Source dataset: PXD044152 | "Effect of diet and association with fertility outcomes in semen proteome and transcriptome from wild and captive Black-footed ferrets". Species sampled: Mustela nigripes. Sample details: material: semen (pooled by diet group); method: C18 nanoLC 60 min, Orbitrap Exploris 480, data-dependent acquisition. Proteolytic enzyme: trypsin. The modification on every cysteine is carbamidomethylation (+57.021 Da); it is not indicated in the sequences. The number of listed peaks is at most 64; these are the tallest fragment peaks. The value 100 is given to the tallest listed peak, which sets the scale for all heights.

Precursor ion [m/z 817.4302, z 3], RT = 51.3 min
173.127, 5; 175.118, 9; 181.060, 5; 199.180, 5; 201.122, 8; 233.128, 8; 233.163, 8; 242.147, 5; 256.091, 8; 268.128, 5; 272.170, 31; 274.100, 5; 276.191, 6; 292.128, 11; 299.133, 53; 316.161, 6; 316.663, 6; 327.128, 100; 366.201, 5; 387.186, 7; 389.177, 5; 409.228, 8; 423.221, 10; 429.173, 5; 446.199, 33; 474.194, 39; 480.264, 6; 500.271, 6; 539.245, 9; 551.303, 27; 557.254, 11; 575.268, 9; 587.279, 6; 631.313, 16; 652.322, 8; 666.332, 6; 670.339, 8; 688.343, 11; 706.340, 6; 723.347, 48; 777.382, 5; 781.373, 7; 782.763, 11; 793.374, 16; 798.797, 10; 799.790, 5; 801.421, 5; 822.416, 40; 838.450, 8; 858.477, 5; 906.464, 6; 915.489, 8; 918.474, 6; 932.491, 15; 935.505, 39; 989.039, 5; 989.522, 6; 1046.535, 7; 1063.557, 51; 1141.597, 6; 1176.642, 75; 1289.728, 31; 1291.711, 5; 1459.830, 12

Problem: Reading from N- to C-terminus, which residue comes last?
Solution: Arginine, written R.

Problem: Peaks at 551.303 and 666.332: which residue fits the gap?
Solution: Taking the difference yields 115.029, in agreement with aspartate (D), residue mass 115.027.

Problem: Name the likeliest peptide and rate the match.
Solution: (pyro)-QSGAFLSTSEGLILQLVGDAAHPR
Conf.: 99%
Could also be: -

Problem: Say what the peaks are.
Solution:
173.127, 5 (internal LS-CO); 175.118, 9 (y(1)); 181.060, 5 (b(2)-H2O); 199.180, 5 (n/a); 201.122, 8 (internal LS); 233.128, 8 (n/a); 233.163, 8 (n/a); 242.147, 5 (internal LQ); 256.091, 8 (b(3)); 268.128, 5 (n/a); 272.170, 31 (y(2)); 274.100, 5 (internal SEG); 276.191, 6 (n/a); 292.128, 11 (n/a); 299.133, 53 (a(4)); 316.161, 6 (n/a); 316.663, 6 (n/a); 327.128, 100 (b(4)); 366.201, 5 (n/a); 387.186, 7 (internal SEGL); 389.177, 5 (n/a); 409.228, 8 (y(3)); 423.221, 10 (n/a); 429.173, 5 (n/a); 446.199, 33 (a(5)); 474.194, 39 (b(5)); 480.264, 6 (y(4)); 500.271, 6 (n/a); 539.245, 9 (n/a); 551.303, 27 (y(5)); 557.254, 11 (n/a); 575.268, 9 (n/a); 587.279, 6 (b(6)); 631.313, 16 (n/a); 652.322, 8 (n/a); 666.332, 6 (y(6)); 670.339, 8 (n/a); 688.343, 11 (n/a); 706.340, 6 (n/a); 723.347, 48 (y(7)); 777.382, 5 (n/a); 781.373, 7 (n/a); 782.763, 11 (n/a); 793.374, 16 (n/a); 798.797, 10 (n/a); 799.790, 5 (n/a); 801.421, 5 (n/a); 822.416, 40 (y(8)); 838.450, 8 (y(16)^2+); 858.477, 5 (n/a); 906.464, 6 (n/a); 915.489, 8 (n/a); 918.474, 6 (y(9)-NH3); 932.491, 15 (y(18)^2+); 935.505, 39 (y(9)); 989.039, 5 (y(19)^2+); 989.522, 6 (n/a); 1046.535, 7 (y(10)-NH3); 1063.557, 51 (y(10)); 1141.597, 6 (n/a); 1176.642, 75 (y(11)); 1289.728, 31 (y(12)); 1291.711, 5 (n/a); 1459.830, 12 (y(14))

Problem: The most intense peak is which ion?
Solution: The ion observed at m/z 327.128 is b(4). It represents the first 4 residues (QSGA), charge 1+.

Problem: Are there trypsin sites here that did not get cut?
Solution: Missed sites: 0.